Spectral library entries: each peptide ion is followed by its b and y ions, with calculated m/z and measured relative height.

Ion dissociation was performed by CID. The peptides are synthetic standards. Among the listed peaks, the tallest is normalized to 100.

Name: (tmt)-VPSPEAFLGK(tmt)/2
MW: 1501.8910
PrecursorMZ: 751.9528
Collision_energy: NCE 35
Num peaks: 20
329.239 53 b1
376.276 10 y1
426.291 1 b2
433.297 17 y2
495.795 6 y7^2
513.323 7 b3
539.311 2 y8^2
546.381 11 y3
587.837 9 y9^2
693.450 11 y4
739.419 11 b5
764.487 11 y5
810.456 5 b6
893.529 3 y6
957.524 4 b7
990.582 12 y7
1070.608 4 b8
1077.614 2 y8
1127.630 3 b9
1174.667 100 y9

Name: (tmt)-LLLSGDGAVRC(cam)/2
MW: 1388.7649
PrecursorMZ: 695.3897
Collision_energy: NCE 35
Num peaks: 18
343.254 21 b1
434.218 3 y3
456.338 24 b2
505.255 2 y4
562.277 100 y5
569.422 19 b3
606.369 35 b10^2
656.454 13 b4
677.304 41 y6
713.476 5 b5
734.325 7 y7
821.357 21 y8
828.503 91 b6
885.524 4 b7
934.441 19 y9
956.561 13 b8
1047.525 24 y10
1055.630 9 b9

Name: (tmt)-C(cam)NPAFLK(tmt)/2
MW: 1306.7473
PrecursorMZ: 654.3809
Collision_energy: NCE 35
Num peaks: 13
376.276 38 y1
390.201 34 b1
459.784 3 y6^2
489.360 27 y2
504.244 57 b2
601.297 12 b3
636.428 33 y3
672.334 16 b4
707.465 12 y4
804.518 100 y5
819.402 31 b5
918.561 37 y6
932.486 32 b6

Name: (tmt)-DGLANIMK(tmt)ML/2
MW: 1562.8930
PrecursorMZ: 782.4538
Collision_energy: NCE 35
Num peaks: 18
345.197 20 b1
402.219 8 b2
515.303 13 b3
586.340 24 b4
610.359 2 y9^2
620.400 16 y3
651.386 100 b8^2
700.383 18 b5
716.906 89 b9^2
751.441 25 y4
813.467 18 b6
864.525 7 y5
944.507 9 b7
978.568 22 y6
1049.605 17 y7
1162.689 4 y8
1219.710 28 y9
1432.806 1 b9

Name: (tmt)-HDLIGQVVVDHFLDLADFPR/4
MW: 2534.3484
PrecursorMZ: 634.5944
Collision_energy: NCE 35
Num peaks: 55
241.632 4 b2^2
272.172 3 y2
298.174 10 b3^2
354.716 7 b4^2
359.698 2 y6^2
367.229 2 b1
383.226 10 b5^2
410.880 1 y10^3
419.240 19 y3
447.256 33 b6^2
481.603 3 b11^3
482.256 19 b2
496.790 54 b7^2
530.626 7 b12^3
534.267 32 y4
546.324 10 b8^2
547.287 5 y9^2
568.321 4 b13^3
590.977 6 y15^3
595.340 30 b3
595.858 10 b9^2
605.304 31 y5
606.663 35 b14^3
609.984 7 y16^3
615.817 16 y10^2
644.358 6 b15^3
647.679 3 y17^3
653.372 2 b10^2
668.037 11 b16^3
673.330 10 y11^2
685.374 2 y18^3
706.379 4 b17^3
708.424 18 b4
718.388 7 y6
721.901 12 b11^2
722.865 29 y12^2
723.716 5 y19^3
755.402 1 b18^3
765.446 7 b5
772.399 100 y13^2
795.435 16 b12^2
821.933 47 y14^2
833.415 16 y7
851.978 12 b13^2
885.962 16 y15^2
893.504 8 b6
909.491 75 b14^2
914.473 55 y16^2
946.499 3 y8
966.033 18 b15^2
971.015 14 y17^2
992.573 2 b7
1027.557 2 y18^2
1059.065 1 b17^2
1093.568 2 y9

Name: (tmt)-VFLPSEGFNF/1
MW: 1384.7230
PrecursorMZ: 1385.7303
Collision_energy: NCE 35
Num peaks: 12
476.307 42 b2
589.391 100 b3
613.262 2 y5
686.444 4 b4
773.476 14 b5
797.346 70 y7
902.518 56 b6
910.430 16 y8
959.540 25 b7
1057.499 8 y9
1106.608 50 b8
1220.651 63 b9

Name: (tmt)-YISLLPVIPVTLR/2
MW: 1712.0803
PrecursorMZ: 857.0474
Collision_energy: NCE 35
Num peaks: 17
393.234 19 b1
506.318 16 b2
585.372 13 y5
593.350 19 b3
698.456 3 y6
706.434 37 b4
797.524 2 y7
819.518 73 b5
894.577 100 y8
916.570 1 b6
1007.661 30 y9
1015.639 8 b7
1120.745 12 y10
1128.723 13 b8
1207.777 36 y11
1320.861 22 y12
1538.976 1 b12

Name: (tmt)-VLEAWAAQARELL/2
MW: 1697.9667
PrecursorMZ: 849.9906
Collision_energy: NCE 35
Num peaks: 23
329.239 42 b1
400.735 1 y7^2
442.323 33 b2
530.330 9 y4
571.365 87 b3
601.367 15 y5
642.402 68 b4
663.380 52 b10^2
727.901 100 b11^2
729.425 18 y6
784.443 71 b12^2
800.462 57 y7
828.482 41 b5
871.500 55 y8
899.519 57 b6
970.556 38 b7
1057.579 65 y9
1098.615 26 b8
1128.616 92 y10
1169.652 13 b9
1257.659 53 y11
1325.753 1 b10
1370.743 85 y12

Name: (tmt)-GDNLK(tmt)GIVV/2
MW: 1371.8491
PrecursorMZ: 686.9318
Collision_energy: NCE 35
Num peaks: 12
287.192 2 b1
330.239 2 y3
402.219 20 b2
493.805 17 b5^2
516.262 3 b3
522.316 24 b6^2
578.858 98 b7^2
628.392 100 b8^2
629.346 18 b4
744.518 3 y5
857.602 3 y6
971.645 16 y7

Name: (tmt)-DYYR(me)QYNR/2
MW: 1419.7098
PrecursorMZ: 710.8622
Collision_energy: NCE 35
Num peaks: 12
345.197 9 b1
452.225 2 y3
508.260 2 b2
538.767 100 y7^2
566.785 1 b6^2
580.284 4 y4
623.806 5 b7^2
671.324 5 b3
841.441 2 b4
1076.527 6 y7
1132.562 1 b6
1246.605 6 b7

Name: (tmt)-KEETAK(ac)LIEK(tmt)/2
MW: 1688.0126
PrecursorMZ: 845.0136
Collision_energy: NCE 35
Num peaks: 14
376.276 84 y1
487.308 7 b2
505.318 51 y2
618.402 79 y3
657.379 16 b9^2
666.385 16 y9^2
788.435 100 b5
901.592 96 y5
972.629 2 y6
1071.625 62 b7
1073.677 3 y7
1184.709 34 b8
1313.751 59 b9
1331.762 12 y9